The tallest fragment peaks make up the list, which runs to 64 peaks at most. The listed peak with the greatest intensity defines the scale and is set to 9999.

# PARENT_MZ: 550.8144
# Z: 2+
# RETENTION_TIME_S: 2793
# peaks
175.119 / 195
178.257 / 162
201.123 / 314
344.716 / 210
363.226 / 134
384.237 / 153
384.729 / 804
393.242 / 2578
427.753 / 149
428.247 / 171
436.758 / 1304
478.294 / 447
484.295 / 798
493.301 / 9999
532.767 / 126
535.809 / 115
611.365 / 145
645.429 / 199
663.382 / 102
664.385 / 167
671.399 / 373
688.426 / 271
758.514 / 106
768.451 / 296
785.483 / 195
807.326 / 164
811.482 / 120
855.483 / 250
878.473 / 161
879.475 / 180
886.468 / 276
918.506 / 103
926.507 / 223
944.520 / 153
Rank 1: DISPPIFRR
Probability correct: 99%
Formula: C50H81N15O13 | Calculated mass: 1099.6138 Da | Cleavages seen: 5 of 8 | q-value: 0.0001 | Measured neutral mass: 1099.614 Da | Stretches of unproven order: P5-R8
Interpreted peaks:
y1: 175.119
y5: 688.426
y5²⁺: 344.716
y6: 785.483
y6²⁺: 393.242
y7²⁺: 436.758
y8²⁺: 493.301
b8: 926.507
y5-NH3: 671.399
y6-NH3: 768.451
y6-NH3²⁺: 384.729
y7-NH3: 855.483
y7-H2O²⁺: 427.753
y7-NH3²⁺: 428.247
y8-H2O²⁺: 484.295
a2: 201.123
int(PPIFR): 611.365

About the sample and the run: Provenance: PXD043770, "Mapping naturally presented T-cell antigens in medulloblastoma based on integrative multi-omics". Sample origin: Homo sapiens. Sample details: material: brain tumor tissue; clinical group: medulloblastoma; extract: HLA class I immunoprecipitation (W6/32). Take into account that no protease digestion was applied to these peptides. Acquisition details: instrument Orbitrap Fusion Lumos, fragmentation CID.